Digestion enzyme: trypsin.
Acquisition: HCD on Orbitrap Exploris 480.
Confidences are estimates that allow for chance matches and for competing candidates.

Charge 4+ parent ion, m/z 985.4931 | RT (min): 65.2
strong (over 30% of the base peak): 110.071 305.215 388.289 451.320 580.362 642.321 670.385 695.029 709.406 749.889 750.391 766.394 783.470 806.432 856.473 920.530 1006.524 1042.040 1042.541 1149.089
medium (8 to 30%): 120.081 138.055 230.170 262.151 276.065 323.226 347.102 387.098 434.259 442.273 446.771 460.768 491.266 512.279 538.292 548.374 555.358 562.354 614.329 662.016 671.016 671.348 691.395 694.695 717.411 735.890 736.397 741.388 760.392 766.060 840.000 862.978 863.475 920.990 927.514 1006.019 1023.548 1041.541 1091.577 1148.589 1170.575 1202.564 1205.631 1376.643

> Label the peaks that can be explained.
m/z 451.320: y1+
m/z 580.362: y2+
m/z 709.406: y3+
m/z 856.473: y4+
m/z 927.514: y5+
m/z 1042.541: y6+
m/z 1202.564: y7+
m/z 442.273: b1+
m/z 555.358: b2+
m/z 670.385: b3+
m/z 783.470: b4+
m/z 920.530: b5+
m/z 460.768: b5++
m/z 749.889: b10++
m/z 806.432: b11++
m/z 862.978: b12++
m/z 1006.019: b15++
m/z 671.016: b15+++
m/z 1041.541: b16++
m/z 694.695: b16+++
m/z 1148.589: b18++
m/z 766.060: b18+++
m/z 562.354: y2-H2O+
m/z 691.395: y3-H2O+
m/z 276.065: internal C[Carbamidomethyl]D
m/z 347.102: internal C[Carbamidomethyl]DA
m/z 110.071: imm H
m/z 120.081: imm F
m/z 305.215: tag ion
m/z 671.348: b15+++ isotope
m/z 750.391: b10++ isotope
m/z 863.475: b12++ isotope
m/z 1006.524: b15++ isotope
m/z 1042.040: b16++ isotope
m/z 1149.089: b18++ isotope

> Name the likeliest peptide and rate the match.
[TMTpro]-HIDIHPENTHILDGNAVDLQAEC[Carbamidomethyl]DAFEEK[TMTpro]
Certainty: 99%

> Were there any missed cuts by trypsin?
No missed sites.